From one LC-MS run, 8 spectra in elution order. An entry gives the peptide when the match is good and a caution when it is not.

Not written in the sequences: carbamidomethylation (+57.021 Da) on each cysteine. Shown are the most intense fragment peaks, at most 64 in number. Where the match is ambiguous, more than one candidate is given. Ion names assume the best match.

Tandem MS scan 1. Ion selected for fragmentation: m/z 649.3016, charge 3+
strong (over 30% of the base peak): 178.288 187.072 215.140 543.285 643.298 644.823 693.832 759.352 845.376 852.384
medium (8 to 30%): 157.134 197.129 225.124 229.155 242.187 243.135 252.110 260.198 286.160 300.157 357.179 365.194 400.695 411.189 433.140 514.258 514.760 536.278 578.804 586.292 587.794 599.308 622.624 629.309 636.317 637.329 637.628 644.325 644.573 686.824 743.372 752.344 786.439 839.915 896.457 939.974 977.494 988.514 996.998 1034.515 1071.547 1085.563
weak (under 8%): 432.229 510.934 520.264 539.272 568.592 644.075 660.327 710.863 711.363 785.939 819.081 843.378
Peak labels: int GE at 187.072; a2 at 215.140; b2-H2O at 225.124; int LK at 242.187; b2 at 243.135; b3 at 300.157; b4-H2O at 411.189; int GEMD at 433.140; y9²⁺ at 543.285; y15³⁺ at 568.592; y10²⁺ at 578.804; y11²⁺ at 636.317; precursor-H2O³⁺ at 643.298; y12²⁺ at 693.832; y13²⁺ at 759.352; y15-H2O²⁺ at 843.378; y15²⁺ at 852.384; y8 at 988.514; y9 at 1085.563
Peptide call: ELGEMDDAPDENE(+14.02)ALKR
Reliability: 0.35
Lower-ranked matches: ELGEMDDAPDE(+14.02)NEALKR 0.30; ELGEMDDAPD(+14.02)ENEALKR 0.15; ELGEMDDAPDENEALK(+14.02)R 0.05
The peaks do not settle the modification site.

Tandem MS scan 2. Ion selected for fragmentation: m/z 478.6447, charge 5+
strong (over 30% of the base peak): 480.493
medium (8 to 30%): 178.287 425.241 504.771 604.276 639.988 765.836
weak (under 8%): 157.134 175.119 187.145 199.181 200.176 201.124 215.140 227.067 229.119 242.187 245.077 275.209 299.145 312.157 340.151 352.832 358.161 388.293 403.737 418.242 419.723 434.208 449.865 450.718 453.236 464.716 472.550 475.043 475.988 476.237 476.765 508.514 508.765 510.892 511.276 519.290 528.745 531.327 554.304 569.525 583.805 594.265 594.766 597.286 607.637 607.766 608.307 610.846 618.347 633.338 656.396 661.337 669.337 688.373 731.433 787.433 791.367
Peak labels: b2-H2O at 227.067; b2 at 245.077; y2 at 275.209; b3-H2O at 340.151; b3 at 358.161; y3 at 388.293; b4-H2O at 453.236; precursor-NH3⁵⁺ at 475.043; y10-H2O²⁺ at 583.805; y15³⁺ at 607.637; y5 at 618.347; y16³⁺ at 639.988; y11²⁺ at 661.337; y6 at 731.433
Peptide call: EDLIPMRPDHGHQMLDDLKK selected as M+1
Reliability: 0.90
Lower-ranked matches: none in contention

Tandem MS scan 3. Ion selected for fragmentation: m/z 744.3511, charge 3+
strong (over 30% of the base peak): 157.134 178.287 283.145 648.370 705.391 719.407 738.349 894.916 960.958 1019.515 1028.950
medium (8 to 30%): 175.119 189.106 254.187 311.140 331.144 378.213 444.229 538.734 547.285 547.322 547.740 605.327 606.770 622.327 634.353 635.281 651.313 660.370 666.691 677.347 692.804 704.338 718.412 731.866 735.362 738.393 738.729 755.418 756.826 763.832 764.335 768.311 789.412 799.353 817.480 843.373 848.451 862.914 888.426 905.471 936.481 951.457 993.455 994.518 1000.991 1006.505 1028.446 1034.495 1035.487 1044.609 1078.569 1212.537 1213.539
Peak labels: y1 at 175.119; a2 at 283.145; b2 at 311.140; y9-H2O²⁺ at 444.229; y5 at 547.322; b10²⁺ at 606.770; y6 at 634.353; b11²⁺ at 635.281; y7 at 705.391; y15²⁺ at 731.866; precursor-H2O³⁺ at 738.349; b14²⁺ at 763.832; b14²⁺ isotope at 764.335; b15²⁺ at 799.353; y8 at 848.451; y9 at 905.471; y19²⁺ at 960.958; y11 at 1019.515; y20²⁺ at 1034.495; b10 at 1212.537; b10 isotope at 1213.539
Peptide call: YFFSSHVNTEGGGE(+14.02)ASSTAIR
Reliability: 0.90
Lower-ranked matches: none in contention

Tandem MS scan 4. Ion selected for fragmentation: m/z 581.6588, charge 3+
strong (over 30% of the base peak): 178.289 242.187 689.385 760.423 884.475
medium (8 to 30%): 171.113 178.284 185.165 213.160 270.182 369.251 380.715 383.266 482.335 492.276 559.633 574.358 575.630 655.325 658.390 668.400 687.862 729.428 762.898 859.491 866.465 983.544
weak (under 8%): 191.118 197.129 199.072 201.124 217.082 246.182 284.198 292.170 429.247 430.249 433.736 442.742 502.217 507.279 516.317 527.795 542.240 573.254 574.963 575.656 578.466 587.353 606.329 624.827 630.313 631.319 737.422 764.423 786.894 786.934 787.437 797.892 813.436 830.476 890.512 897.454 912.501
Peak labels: b2 at 171.113; int VL-CO at 185.165; int ES-H2O at 199.072; int VL at 213.160; int ES at 217.082; a3 at 242.187; y2 at 246.182; b3 at 270.182; b4 at 369.251; y8²⁺ at 380.715; int AVVL at 383.266; y9²⁺ at 430.249; b5 at 482.335; y6 at 574.358; precursor-H2O³⁺ at 575.656; y13²⁺ at 631.319; b7 at 668.400; y14²⁺ at 687.862; y7 at 689.385; b8-H2O at 737.422; y8 at 760.423; y16²⁺ at 786.934; y16²⁺ isotope at 787.437; y17-H2O²⁺ at 813.436; y9 at 859.491; b9-H2O at 866.465; b9 at 884.475; b10 at 983.544
Peptide call: VAVVLGESEVAN(+0.98)GTAVVK
Reliability: 0.98
Lower-ranked matches: none in contention

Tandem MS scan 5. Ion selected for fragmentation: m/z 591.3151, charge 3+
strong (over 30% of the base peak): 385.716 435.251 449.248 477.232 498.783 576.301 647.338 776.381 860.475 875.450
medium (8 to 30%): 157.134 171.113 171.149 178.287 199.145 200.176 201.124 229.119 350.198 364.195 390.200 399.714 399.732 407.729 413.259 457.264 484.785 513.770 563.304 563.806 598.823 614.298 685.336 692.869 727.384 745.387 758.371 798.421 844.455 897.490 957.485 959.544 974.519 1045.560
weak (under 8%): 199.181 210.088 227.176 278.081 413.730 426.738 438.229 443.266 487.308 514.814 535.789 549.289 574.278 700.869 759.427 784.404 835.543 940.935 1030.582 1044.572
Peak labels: int AV at 171.113; int VV-CO at 171.149; int VV at 199.145; int IL-CO at 199.181; int VE-CO at 201.124; int IL at 227.176; int VE at 229.119; b6²⁺ at 364.195; y3 at 390.200; b7²⁺ at 399.714; y8²⁺ at 438.229; b8²⁺ at 449.248; y4 at 477.232; b9²⁺ at 498.783; b10²⁺ at 563.304; b10²⁺ isotope at 563.806; y5 at 576.301; b11²⁺ at 598.823; b5 at 614.298; y6 at 647.338; b6 at 727.384; y7-H2O at 758.371; y7 at 776.381; b7 at 798.421; y8 at 875.450; b8 at 897.490; y9-NH3 at 957.485; y9 at 974.519; y10 at 1045.560
Peptide call: M(+15.99)NKE(-18.01)ILAVVEAVSNEK
Reliability: 0.85
Lower-ranked matches: none in contention

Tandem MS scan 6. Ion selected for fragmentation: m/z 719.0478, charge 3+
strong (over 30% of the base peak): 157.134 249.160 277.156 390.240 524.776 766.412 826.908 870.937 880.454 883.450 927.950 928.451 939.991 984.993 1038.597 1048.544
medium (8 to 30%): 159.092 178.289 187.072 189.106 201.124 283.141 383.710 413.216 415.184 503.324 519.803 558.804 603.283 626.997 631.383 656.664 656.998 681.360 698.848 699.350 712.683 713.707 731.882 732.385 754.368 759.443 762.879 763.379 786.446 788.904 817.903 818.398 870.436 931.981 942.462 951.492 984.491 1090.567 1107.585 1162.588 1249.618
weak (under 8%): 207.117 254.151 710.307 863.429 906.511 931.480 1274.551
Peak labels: a2 at 249.160; b2 at 277.156; int NPA at 283.141; y6²⁺ at 383.710; b3 at 390.240; y3 at 413.216; b4 at 503.324; y9²⁺ at 524.776; y16³⁺ at 626.997; b5 at 631.383; y12²⁺ at 698.848; y12²⁺ isotope at 699.350; y13-NH3²⁺ at 754.368; b6 at 759.443; y13²⁺ at 762.879; y13²⁺ isotope at 763.379; y6 at 766.412; y14-H2O²⁺ at 817.903; y14-NH3²⁺ at 818.398; y14²⁺ at 826.908; y7-NH3 at 863.429; y7 at 880.454; y15²⁺ at 883.450; b7 at 906.511; b16-H2O²⁺ at 931.480; b16-NH3²⁺ at 931.981; y16²⁺ at 939.991; y8 at 951.492; y9 at 1048.544; b9-NH3 at 1090.567; b9 at 1107.585; y10 at 1162.588; y11 at 1249.618
Peptide call: YLLLQQFSNPANPE(+14.02)IHEK
Reliability: 0.85
Lower-ranked matches: none in contention

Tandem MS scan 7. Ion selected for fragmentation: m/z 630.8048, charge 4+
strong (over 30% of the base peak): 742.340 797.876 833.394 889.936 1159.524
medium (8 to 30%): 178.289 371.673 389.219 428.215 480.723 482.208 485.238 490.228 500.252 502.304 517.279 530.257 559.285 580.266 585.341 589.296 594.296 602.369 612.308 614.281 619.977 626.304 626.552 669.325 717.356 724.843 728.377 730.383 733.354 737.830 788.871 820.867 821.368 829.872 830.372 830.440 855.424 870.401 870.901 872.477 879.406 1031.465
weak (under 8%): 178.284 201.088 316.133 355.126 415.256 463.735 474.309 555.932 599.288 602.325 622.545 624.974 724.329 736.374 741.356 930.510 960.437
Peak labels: int AE at 201.088; b3-NH3 at 355.126; b4 at 485.238; y13³⁺ at 555.932; b5 at 614.281; precursor-H2O⁴⁺ at 626.304; precursor-NH3⁴⁺ at 626.552; y10²⁺ at 669.325; b6-H2O at 724.329; y11-NH3²⁺ at 724.843; y11²⁺ at 733.354; b6 at 742.340; y12-H2O²⁺ at 788.871; y12²⁺ at 797.876; y13²⁺ at 833.394; b7 at 855.424; y14²⁺ at 889.936; y7 at 930.510
Peptide call: QN(+0.98)QLEQLAEQYDELKHEFEK
Reliability: 0.60
Lower-ranked matches: QNQ(+0.98)LEQLAEQYDELKHEFEK 0.20; Q(+0.98)NQLEQLAEQYDELKHEFEK 0.10
The peaks do not settle the modification site.

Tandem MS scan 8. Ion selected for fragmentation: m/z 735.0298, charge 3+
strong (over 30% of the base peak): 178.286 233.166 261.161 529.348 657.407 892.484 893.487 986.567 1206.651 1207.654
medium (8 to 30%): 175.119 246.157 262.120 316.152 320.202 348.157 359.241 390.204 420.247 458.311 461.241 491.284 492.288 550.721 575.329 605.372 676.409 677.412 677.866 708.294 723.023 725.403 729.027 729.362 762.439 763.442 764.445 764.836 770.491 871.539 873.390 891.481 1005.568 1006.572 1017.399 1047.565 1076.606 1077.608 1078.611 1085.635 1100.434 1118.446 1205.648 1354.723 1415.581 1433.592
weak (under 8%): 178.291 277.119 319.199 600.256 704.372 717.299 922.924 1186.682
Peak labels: y1 at 175.119; y2 at 246.157; b2 at 262.120; int TVD at 316.152; y3 at 359.241; y4 at 458.311; y5 at 529.348; y6 at 657.407; precursor-H2O³⁺ at 729.027; precursor-NH3³⁺ at 729.362; y7 at 770.491; y8 at 871.539; y9 at 986.567; b8 at 1017.399; y10 at 1085.635; b9-H2O at 1100.434; b9 at 1118.446; y11 at 1186.682; b12-H2O at 1415.581; b12 at 1433.592
Peptide call: AW(+3.99)YQDEGYTVDTIQAVLAR
Reliability: 0.85
Lower-ranked matches: none in contention

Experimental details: Sample origin: Escherichia coli. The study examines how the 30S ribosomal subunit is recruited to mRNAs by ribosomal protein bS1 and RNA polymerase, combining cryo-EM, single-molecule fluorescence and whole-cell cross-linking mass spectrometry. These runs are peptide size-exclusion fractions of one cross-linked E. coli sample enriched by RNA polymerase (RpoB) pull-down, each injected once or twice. Recorded for this sample: fraction: peptide SEC fraction 9. The proteins were cleaved with trypsin. MS/MS on Orbitrap Fusion Lumos, fragmentation by HCD.